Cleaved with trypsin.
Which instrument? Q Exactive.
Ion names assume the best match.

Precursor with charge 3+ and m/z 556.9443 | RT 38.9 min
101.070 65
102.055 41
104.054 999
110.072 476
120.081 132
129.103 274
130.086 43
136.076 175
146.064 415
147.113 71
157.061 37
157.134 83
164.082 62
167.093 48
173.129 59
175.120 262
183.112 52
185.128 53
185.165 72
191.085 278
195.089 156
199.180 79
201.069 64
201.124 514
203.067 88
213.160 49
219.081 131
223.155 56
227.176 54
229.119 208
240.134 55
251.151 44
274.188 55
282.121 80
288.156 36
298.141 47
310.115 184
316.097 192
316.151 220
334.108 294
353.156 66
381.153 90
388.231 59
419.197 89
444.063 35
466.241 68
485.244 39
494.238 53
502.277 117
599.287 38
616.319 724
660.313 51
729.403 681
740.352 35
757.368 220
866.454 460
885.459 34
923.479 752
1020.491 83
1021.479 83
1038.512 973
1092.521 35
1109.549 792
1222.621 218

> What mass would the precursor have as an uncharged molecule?
M = (m/z − 1.00728) × 3 = 1667.811 Da.

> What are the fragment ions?
imm. M 104.054
imm. H 110.072
int. LA-28 157.134
int. GH-28 167.093
y1 175.120
int. LA 185.128
a2 191.085
int. GH 195.089
int. IL-28 199.180
b2-18 201.069
int. DI-28 201.124
int. SD 203.067
b2 219.081
int. HI-28 223.155
int. IL 227.176
int. DI 229.119
int. HI 251.151
y2 274.188
int. SDI-18 298.141
int. N(+0.98)GH 310.115
b3-18 316.097
int. SDI 316.151
b3 334.108
int. AN(+0.98)GH 381.153
y3 388.231
y4-17 485.244
y4 502.277
y5-17 599.287
y5 616.319
y6 729.403
y7 866.454
y8 923.479
y9-17 1021.479
y9 1038.512
y10-17 1092.521
y10 1109.549

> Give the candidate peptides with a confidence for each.
MSDILAN(+0.98)GHINNNVR
Confidence: 98%
Not ruled out: none close

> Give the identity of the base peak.
m/z 104.054 represents imm. M, namely the immonium ion of methionine.

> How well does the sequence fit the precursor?
With a calculated m/z of 556.9423, the error comes to +3.7 ppm.

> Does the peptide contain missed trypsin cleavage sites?
No.